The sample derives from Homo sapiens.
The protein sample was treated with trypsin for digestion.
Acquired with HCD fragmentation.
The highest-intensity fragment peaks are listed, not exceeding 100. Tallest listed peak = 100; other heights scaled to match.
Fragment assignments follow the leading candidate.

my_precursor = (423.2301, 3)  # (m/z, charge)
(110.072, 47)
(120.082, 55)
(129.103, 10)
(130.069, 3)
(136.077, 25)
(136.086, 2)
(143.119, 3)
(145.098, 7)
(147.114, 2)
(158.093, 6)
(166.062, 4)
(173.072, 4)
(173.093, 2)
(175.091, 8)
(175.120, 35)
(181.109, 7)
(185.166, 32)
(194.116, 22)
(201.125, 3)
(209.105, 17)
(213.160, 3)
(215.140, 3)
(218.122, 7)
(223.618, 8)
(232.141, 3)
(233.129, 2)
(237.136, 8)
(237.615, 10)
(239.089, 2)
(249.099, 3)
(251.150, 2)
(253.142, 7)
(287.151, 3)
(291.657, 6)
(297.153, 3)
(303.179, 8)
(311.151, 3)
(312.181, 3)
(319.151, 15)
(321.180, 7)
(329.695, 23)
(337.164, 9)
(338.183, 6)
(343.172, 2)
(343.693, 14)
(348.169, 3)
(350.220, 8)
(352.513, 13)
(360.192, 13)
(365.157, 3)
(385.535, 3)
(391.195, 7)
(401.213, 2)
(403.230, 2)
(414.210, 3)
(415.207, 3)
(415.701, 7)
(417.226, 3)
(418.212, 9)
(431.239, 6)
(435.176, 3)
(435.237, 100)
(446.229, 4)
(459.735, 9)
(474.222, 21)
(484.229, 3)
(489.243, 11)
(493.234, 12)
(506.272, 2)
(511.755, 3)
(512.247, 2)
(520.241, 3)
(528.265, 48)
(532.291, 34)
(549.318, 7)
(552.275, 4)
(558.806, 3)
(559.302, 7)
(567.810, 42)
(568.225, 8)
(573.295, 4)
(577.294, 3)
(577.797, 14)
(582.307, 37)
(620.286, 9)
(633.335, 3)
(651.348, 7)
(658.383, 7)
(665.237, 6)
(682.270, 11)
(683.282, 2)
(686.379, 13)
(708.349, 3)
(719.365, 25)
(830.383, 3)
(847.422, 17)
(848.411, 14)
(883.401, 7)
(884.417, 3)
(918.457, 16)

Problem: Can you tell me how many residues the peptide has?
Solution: 10 residues.

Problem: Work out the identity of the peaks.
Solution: {"y1": 175.120, "y2": 338.183, "y3": 435.237, "y3++": 218.122, "y4": 582.307, "y4++": 291.657, "y5": 719.365, "y6": 847.422, "y7": 918.457, "y7++": 459.735, "y8++": 528.265, "y8+++": 352.513, "y9++": 577.797, "y9+++": 385.535, "b2": 213.160, "b3": 350.220, "b5": 549.318, "b6": 686.379, "b6++": 343.693, "b7++": 417.226, "y1-NH3": 158.093, "y3-NH3": 418.212, "y6-NH3++": 415.701, "b5-NH3": 532.291, "a2": 185.166, "a6": 658.383, "int HA-CO": 181.109, "int HA": 209.105, "int VH": 237.136, "int HAQ": 337.164, "int HAQH": 474.222, "int AQHF": 484.229, "Imm-H": 110.072, "Imm-F": 120.082, "Imm-Y": 136.077}

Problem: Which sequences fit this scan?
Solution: LVHAQHFPYR
Conf.: near certain
Also possible: none in contention